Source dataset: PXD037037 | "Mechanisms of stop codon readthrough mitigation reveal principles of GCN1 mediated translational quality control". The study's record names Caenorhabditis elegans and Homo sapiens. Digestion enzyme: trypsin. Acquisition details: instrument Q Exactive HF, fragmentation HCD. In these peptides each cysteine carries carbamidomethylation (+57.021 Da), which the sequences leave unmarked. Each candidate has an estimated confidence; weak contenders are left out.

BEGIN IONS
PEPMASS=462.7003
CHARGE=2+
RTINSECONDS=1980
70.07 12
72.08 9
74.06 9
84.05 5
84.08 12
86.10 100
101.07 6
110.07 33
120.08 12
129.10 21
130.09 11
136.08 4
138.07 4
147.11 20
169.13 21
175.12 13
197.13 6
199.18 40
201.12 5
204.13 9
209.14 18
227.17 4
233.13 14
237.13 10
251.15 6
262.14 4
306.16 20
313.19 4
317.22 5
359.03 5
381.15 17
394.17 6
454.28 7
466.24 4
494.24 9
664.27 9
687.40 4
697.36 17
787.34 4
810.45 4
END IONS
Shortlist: {"M[Oxidation]IGDADMR": "strong"}
Modifications: oxidation on M1
Molecular formula: C35H61N11O14S2
Calculated monoisotopic mass: 923.3841 Da
Taxon: Caenorhabditis elegans
Precursor neutral mass: 923.386 Da
Interpreted peaks:
86.10 → immonium L/I
175.12 → y1
197.13 → b2-CH4SO
233.13 → a2
306.16 → y2
664.27 → y6